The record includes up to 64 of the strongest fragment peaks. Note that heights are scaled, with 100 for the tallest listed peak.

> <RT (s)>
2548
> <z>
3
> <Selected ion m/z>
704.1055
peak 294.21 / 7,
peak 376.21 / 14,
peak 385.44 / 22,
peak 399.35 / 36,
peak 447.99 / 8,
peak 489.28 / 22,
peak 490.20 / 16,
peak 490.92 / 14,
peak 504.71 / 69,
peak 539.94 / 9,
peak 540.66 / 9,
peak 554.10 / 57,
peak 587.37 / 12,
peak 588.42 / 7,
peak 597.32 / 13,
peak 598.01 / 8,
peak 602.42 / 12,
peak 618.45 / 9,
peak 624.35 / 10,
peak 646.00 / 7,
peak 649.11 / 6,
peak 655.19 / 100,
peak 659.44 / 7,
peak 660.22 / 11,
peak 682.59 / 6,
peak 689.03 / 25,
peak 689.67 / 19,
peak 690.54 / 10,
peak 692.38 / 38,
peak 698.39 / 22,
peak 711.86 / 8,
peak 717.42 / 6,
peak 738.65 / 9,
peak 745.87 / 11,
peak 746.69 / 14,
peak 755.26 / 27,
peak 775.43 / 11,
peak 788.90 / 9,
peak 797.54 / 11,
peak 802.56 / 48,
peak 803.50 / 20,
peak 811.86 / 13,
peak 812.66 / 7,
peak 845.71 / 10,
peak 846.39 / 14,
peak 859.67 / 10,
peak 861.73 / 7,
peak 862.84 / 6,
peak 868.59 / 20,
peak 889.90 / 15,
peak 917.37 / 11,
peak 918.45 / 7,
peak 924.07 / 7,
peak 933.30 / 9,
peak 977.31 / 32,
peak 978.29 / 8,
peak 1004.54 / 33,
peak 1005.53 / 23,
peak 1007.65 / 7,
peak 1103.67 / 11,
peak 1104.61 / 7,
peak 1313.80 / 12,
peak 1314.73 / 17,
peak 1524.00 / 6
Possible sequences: {"[TMT6plex]-K[TMT6plex]PLPLVSDLSLVQSR": "very strong"}
Mods: a TMT 6/10/11-plex tag on the N-terminus and a TMT 6/10/11-plex tag on K1
Formula: C90[13C]8H170N22[15N]2O26
Protein: Protein unc-13 homolog B (UNC13B, O14795)
Position in protein: 423-437
Protein's organism: Homo sapiens
Observed mass: 2109.295 Da
Residues whose order the peaks leave open: P2-L3, V12-R15
Peak annotations: 489.28 y4 | 602.42 y5 | 802.56 y7 | 917.37 y8 | 1004.54 y9 | 1103.67 y10 | 1313.80 y12 | 1524.00 y14 | 587.37 b1 | 294.21 b1^2 | 797.54 b3 | 399.35 b3^2 | 447.99 b4^2 | 1007.65 b5 | 504.71 b5^2 | 554.10 b6^2 | 597.32 b7^2 | 655.19 b8^2 | 711.86 b9^2 | 755.26 b10^2 | 811.86 b11^2 | 646.00 b8-H2O^2 | 698.39 precursor-H2O^3 | 803.50 y7 13C | 918.45 y8 13C | 1005.53 y9 13C | 1104.61 y10 13C

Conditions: The sample was taken from Homo sapiens. Sample conditions: material: cell line lysate. Protease used: trypsin. Data were collected with CID fragmentation on Orbitrap Fusion. The fragment scans are low resolution (about ±0.5 m/z).